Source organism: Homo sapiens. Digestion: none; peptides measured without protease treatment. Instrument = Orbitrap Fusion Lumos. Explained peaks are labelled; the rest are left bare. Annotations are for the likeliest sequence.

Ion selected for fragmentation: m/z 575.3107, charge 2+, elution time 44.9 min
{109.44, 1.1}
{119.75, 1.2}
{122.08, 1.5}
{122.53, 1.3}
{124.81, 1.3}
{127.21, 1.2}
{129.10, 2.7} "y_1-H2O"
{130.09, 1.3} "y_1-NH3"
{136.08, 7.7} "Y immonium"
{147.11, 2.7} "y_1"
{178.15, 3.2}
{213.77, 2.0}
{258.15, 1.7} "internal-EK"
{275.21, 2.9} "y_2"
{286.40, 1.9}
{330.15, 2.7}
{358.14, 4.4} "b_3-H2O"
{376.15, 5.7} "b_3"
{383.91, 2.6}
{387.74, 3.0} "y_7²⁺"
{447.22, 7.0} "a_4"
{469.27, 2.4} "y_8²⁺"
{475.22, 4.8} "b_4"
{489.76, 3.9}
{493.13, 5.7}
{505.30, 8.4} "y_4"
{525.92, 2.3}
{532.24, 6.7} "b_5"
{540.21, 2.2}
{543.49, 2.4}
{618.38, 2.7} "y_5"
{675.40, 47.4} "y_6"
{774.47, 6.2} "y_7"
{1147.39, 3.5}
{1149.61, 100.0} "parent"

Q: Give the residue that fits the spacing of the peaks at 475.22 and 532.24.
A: Gap 57.02: glycine (G), residue mass 57.02.

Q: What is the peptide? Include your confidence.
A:
- [Gln->pyro-Glu]-QTYVGITEKK, 99%